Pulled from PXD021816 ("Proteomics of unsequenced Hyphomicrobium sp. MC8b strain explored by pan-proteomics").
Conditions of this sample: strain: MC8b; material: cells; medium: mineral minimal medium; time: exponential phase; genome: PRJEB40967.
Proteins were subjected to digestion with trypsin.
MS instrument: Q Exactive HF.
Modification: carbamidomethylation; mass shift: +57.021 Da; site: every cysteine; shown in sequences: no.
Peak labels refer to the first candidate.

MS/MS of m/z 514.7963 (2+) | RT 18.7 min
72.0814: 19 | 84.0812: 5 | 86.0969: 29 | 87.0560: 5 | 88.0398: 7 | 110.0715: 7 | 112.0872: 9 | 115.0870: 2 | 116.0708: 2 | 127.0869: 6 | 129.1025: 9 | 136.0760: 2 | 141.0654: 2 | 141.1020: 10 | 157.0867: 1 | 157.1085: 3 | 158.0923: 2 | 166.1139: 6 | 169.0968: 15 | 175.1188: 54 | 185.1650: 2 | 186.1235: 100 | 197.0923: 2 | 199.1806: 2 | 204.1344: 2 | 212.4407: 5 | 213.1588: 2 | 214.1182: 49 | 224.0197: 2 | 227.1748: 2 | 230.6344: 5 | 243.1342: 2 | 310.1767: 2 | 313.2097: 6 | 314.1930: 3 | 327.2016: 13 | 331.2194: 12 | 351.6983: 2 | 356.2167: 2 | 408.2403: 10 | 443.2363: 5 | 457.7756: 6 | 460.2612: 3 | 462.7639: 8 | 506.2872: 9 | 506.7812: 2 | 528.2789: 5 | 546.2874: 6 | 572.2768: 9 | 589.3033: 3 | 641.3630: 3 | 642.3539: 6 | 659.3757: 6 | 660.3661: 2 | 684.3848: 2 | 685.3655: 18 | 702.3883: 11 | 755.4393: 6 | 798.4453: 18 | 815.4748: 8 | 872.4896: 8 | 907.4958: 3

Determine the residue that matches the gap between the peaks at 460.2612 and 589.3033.
Observed difference: 129.0421. Matching residue: glutamate (E). Residue mass: 129.0426.

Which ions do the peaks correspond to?
y(1) +R (175.1188); y(2) +R (331.2194); y(3) +E (460.2612); y(4) +E (589.3033); y(5) +L (702.3883); y(5)^2 (351.6983); y(6) +I (815.4748); y(6)^2 (408.2403); y(7)^2 +V (457.7756); b(2) +NV (214.1182); b(3) +I (327.2016); y(1)-H2O (157.1085); y(1)-NH3 (158.0923); y(2)-H2O (313.2097); y(2)-NH3 (314.1930); y(3)-NH3 (443.2363); y(4)-NH3 (572.2768); y(5)-H2O (684.3848); y(5)-NH3 (685.3655); y(6)-NH3 (798.4453); b(2)-NH3 (197.0923); b(3)-NH3 (310.1767); a(1) (87.0560); a(2) (186.1235); precursor-NH3^2 (506.2872); internal VI-CO (185.1650); internal IL-CO (199.1806); internal VI (213.1588); internal IL (227.1748); internal LE (243.1342); internal ILE (356.2167); internal LEER (528.2789); immonium V (72.0814); immonium L/I (86.0969); immonium R-NH3 (112.0872)

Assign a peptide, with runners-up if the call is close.
NVILEERR, probability 0.99

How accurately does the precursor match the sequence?
The error is +0.6 ppm, given a calculated m/z of 514.7960.